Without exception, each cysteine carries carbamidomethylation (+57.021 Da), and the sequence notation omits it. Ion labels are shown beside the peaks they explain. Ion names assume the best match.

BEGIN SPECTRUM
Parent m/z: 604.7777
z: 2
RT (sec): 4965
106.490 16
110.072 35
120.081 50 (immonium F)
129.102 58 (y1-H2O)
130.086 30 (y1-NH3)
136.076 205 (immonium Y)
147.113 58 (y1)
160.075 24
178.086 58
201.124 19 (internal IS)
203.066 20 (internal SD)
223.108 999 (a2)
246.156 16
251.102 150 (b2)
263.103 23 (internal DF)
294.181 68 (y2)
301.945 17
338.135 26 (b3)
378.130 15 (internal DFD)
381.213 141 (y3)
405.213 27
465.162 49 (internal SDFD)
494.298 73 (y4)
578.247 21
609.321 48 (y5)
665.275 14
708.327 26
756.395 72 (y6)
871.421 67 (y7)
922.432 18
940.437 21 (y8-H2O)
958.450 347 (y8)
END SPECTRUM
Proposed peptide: SYSDFDISFK (high)
Calculated mass: 1207.5397 Da | Error: +0.9 ppm | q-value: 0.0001 | Observed mass: 1207.541 Da | Order not shown by the fragments: S1-Y2

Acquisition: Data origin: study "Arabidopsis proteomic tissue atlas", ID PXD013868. The material is from Arabidopsis thaliana. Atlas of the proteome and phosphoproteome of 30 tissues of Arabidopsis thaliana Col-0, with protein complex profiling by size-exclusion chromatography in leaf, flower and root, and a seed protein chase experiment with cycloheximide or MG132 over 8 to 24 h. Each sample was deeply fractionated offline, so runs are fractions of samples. Cleavage enzyme: trypsin. Note that the data were acquired on Q Exactive HF with HCD fragmentation.